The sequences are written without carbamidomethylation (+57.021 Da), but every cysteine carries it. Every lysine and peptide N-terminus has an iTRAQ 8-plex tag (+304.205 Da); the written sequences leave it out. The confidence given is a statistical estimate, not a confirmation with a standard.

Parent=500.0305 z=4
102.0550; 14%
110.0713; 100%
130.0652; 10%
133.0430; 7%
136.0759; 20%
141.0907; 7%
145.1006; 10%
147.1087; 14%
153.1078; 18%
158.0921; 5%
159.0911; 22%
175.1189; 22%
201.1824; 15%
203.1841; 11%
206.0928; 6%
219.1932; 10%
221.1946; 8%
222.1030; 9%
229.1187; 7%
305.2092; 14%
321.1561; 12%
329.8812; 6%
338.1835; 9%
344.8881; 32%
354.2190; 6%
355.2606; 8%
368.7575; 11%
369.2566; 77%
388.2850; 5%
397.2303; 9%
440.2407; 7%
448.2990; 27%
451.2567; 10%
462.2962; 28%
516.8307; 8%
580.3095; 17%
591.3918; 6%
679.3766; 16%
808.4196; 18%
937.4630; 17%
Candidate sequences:
1. KWHEEVEIYR: 0.99
PTMs: only the fixed ones | Chemical formula: C78[13C]14H141N23[15N]2O24 | Share of listed intensity explained: 61% | Cleavages seen: 8 of 9 | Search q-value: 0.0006 | Neutral mass: 1996.093 Da | Residues the ladder does not order: E7-I8
Fragment matches: 175.1189 = y1, 338.1835 = y2, 580.3095 = y4, 679.3766 = y5, 808.4196 = y6, 937.4630 = y7, 369.2566 = b1^2, 462.2962 = b2^2, 354.2190 = b3^3, 397.2303 = b4^3, 158.0921 = y1-17, 321.1561 = y2-17, 229.1187 = int(EV), 102.0550 = E immonium, 110.0713 = H immonium, 136.0759 = Y immonium, 159.0911 = W immonium

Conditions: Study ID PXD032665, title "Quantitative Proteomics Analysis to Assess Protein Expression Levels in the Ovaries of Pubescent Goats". Organism(s): Capra hircus. Sample conditions: strain: Anhui white goat; material: ovary; itraq mix: prepubertal and pubertal ovaries. Proteins were cut into peptides with trypsin. Instrument = Q Exactive HF.